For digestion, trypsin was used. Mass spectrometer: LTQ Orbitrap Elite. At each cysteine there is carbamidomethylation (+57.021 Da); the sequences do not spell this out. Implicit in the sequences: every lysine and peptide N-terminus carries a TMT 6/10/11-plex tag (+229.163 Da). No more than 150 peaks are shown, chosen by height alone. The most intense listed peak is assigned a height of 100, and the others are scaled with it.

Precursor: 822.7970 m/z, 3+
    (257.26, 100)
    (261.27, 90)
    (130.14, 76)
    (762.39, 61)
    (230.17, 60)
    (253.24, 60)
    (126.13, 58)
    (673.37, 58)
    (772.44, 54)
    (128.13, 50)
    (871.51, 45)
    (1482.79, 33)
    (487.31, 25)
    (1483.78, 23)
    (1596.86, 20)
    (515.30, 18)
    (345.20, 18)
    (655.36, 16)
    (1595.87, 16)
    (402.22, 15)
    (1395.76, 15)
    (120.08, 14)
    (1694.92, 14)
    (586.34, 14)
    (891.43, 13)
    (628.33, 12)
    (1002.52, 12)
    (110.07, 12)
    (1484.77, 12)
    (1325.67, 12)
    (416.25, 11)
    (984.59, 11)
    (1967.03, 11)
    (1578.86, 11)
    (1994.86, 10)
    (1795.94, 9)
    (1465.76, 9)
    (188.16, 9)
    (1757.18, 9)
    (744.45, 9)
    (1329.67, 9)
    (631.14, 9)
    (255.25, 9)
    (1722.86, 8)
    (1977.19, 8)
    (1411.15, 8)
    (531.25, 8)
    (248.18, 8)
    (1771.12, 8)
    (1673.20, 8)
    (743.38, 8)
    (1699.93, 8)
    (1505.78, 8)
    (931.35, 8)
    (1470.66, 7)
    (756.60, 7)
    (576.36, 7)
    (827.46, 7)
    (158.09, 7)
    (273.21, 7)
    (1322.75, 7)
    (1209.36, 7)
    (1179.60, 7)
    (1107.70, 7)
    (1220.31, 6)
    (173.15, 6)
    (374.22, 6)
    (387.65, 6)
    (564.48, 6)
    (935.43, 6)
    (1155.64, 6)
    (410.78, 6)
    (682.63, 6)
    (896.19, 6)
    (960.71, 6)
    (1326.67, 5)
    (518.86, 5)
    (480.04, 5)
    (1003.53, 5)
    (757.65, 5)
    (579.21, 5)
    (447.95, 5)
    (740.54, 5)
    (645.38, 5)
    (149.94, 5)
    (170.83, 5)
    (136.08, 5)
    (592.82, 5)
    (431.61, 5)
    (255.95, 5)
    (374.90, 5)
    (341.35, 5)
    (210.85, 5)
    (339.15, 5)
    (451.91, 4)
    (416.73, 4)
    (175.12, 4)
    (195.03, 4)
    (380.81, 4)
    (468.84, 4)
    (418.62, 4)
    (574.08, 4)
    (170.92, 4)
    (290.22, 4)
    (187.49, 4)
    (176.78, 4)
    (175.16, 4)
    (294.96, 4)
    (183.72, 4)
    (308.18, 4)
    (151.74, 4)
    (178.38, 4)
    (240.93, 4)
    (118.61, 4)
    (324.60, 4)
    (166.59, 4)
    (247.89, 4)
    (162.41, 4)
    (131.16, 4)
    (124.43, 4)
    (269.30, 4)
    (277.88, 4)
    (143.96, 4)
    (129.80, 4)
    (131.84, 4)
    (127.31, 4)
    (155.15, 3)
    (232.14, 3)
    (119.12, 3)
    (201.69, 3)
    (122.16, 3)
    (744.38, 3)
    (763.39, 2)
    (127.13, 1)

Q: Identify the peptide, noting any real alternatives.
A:
1) DGIASVVISFKEPFGTQGR [0.99]

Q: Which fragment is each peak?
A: y(1) +R = 175.12; y(2) +G = 232.14; y(7) = 762.39; y(8) +E = 891.43; y(10) +FK = 1395.76; y(11) +S = 1482.79; y(12) +I = 1595.87; y(13) +V = 1694.92; b(1) +D = 345.20; b(2) +G = 402.22; b(3) +I = 515.30; b(4) +A = 586.34; b(5) +S = 673.37; b(6) +V = 772.44; b(7) +V = 871.51; b(8) +I = 984.59; y(1)-NH3 = 158.09; y(11)-NH3 = 1465.76; y(12)-NH3 = 1578.86; b(5)-H2O = 655.36; a(2) = 374.22; a(3) = 487.31; a(5) = 645.38; a(6) = 744.45; internal-PFGTQ = 531.25; Imm-F = 120.08; tag ion = 230.17; tag reporter = 126.13; tag reporter = 127.13; tag reporter = 128.13; tag reporter = 130.14; y(7) 13C = 763.39; y(12) 13C = 1596.86

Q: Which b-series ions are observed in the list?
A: b1, b2, b3, b4, b5, b6, b7 and b8.

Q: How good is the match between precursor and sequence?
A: With a calculated m/z of 822.7967, the error comes to +0.3 ppm.